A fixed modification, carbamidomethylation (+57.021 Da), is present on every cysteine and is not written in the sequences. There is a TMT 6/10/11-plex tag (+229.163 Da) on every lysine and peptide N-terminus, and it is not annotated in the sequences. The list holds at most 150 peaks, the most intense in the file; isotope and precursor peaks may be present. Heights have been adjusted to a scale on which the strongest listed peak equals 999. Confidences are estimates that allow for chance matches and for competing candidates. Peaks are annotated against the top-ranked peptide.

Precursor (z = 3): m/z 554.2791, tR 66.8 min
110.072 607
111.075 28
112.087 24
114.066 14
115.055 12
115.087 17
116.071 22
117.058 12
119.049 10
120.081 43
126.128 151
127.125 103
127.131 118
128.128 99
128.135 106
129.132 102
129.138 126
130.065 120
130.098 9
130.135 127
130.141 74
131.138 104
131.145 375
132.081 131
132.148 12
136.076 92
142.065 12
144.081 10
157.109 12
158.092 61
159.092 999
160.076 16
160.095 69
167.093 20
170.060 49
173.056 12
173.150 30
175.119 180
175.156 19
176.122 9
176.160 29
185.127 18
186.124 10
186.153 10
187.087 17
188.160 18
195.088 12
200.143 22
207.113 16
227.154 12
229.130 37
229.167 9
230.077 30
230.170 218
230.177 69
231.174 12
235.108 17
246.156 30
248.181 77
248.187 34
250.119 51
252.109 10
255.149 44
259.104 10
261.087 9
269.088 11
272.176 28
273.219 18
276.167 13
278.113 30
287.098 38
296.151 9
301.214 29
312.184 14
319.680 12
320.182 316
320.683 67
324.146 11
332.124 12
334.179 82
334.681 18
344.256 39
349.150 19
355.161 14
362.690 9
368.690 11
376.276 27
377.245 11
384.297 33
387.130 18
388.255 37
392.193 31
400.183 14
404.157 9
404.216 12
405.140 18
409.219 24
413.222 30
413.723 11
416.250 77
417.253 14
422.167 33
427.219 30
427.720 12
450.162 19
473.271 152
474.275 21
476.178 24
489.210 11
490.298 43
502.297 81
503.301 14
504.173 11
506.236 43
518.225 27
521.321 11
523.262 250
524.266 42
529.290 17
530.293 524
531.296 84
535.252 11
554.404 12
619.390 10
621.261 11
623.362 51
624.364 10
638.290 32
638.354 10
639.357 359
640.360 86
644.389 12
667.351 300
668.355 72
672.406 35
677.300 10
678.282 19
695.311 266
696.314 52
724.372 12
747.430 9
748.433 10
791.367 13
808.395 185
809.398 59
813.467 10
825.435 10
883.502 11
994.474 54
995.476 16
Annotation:
* 175.119 = y1 +R
* 246.156 = y2 +A
* 409.219 = y3 +Y
* 523.262 = y4 +N
* 638.290 = y5 +D
* 695.311 = y6 +G
* 808.395 = y7 +L
* 994.474 = y8 +W
* 416.250 = b1 +W
* 473.271 = b2 +G
* 530.293 = b3 +G
* 667.351 = b4 +H
* 334.179 = b4(2+)
* 427.219 = b5(2+) +W
* 157.109 = y1-18
* 158.092 = y1-17
* 229.130 = y2-17
* 392.193 = y3-17
* 506.236 = y4-17
* 621.261 = y5-17
* 677.300 = y6-18
* 678.282 = y6-17
* 791.367 = y7-17
* 388.255 = a1
* 502.297 = a3
* 639.357 = a4
* 167.093 = int. GH-28
* 173.056 = int. GD
* 195.088 = int. GH
* 207.113 = int. YA-28
* 230.077 = int. DN
* 235.108 = int. YA
* 250.119 = int. NY-28
* 252.109 = int. GGH
* 278.113 = int. NY
* 287.098 = int. GDN
* 296.151 = int. HW-28
* 324.146 = int. HW
* 349.150 = int. NYA
* 400.183 = int. LGDN
* 450.162 = int. GDNY
* 110.072 = H immonium
* 112.087 = R-17 immonium
* 136.076 = Y immonium
* 159.092 = W immonium
* 230.170 = tag ion
* 126.128 = reporter ion
* 127.125 = reporter ion
* 127.131 = reporter ion
* 128.128 = reporter ion
* 128.135 = reporter ion
* 129.132 = reporter ion
* 129.138 = reporter ion
* 130.135 = reporter ion
* 130.141 = reporter ion
* 131.138 = reporter ion
* 131.145 = reporter ion
* 111.075 = H immonium isotope
* 132.148 = reporter ion isotope
* 160.095 = W immonium isotope
* 176.122 = y1 isotope
* 231.174 = tag ion isotope
* 334.681 = b4(2+) isotope
* 417.253 = b1 isotope
* 427.720 = b5(2+) isotope
* 474.275 = b2 isotope
* 503.301 = a3 isotope
* 524.266 = y4 isotope
* 531.296 = b3 isotope
* 640.360 = a4 isotope
* 668.355 = b4 isotope
* 696.314 = y6 isotope
* 809.398 = y7 isotope
* 995.476 = y8 isotope
Assignment: WGGHWLGDNYAR
Match confidence: secure
Modified residues: only the fixed ones
Formula: C74[13C]4H106N21[15N]O19
Precursor mass error: +2.7 ppm
Share of listed intensity explained: 78%
Backbone bonds with an ion: 11 of 11
From protein: Sucrase-isomaltase, intestinal (SI, P14410)
Location: 1493-1504
Protein's organism: Homo sapiens
Observed mass: 1659.815 Da

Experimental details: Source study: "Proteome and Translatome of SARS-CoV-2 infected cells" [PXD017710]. Sampled organism(s): Homo sapiens. Sample details: run type: fraction series; material: cells; fraction: 6. The protease used was trypsin. The measurements used Q Exactive HF as the mass spectrometer and HCD for fragmentation.